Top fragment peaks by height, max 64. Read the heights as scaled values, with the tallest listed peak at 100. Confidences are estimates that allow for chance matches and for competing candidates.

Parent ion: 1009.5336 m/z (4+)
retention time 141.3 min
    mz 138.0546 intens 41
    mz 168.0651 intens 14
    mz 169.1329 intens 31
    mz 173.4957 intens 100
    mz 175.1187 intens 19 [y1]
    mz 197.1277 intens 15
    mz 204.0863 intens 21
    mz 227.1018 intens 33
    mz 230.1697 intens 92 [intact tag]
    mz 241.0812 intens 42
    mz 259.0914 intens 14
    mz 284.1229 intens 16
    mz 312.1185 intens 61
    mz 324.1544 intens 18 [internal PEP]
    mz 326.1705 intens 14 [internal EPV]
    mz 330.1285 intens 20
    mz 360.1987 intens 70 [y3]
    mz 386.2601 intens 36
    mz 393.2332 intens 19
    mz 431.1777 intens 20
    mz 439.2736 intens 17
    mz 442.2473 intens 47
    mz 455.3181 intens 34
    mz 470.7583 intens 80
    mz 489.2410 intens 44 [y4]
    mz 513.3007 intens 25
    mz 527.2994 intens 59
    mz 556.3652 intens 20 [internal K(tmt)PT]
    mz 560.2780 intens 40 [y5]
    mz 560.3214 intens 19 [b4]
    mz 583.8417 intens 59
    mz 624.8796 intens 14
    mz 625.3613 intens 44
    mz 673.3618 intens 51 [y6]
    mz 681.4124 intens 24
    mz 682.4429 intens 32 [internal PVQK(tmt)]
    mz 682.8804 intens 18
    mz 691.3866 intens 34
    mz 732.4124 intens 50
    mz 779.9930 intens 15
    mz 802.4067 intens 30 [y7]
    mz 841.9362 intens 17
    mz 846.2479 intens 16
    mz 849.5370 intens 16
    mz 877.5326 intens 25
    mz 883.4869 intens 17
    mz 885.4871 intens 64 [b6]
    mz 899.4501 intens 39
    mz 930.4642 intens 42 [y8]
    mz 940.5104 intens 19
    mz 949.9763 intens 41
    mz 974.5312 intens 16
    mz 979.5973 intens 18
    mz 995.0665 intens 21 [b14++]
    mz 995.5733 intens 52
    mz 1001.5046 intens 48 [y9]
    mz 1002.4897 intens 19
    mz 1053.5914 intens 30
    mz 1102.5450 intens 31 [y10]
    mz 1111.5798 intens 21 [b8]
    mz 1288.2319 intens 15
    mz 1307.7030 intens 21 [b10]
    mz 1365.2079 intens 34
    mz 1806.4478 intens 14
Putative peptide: (tmt)-ASATPK(succ)PEPVPVQK(tmt)PTVTSVC(cam)AETAQELAEGQR
Certainty: weak

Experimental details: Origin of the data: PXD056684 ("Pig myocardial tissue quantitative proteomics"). The biological source of the sample is Sus scrofa domesticus. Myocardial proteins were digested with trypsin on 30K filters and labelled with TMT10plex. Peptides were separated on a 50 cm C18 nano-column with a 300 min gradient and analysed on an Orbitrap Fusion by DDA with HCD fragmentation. Sample conditions: strain: Large White; material: myocardial tissue. The proteins underwent trypsin digestion. Fragmentation: HCD; instrument: Orbitrap Fusion.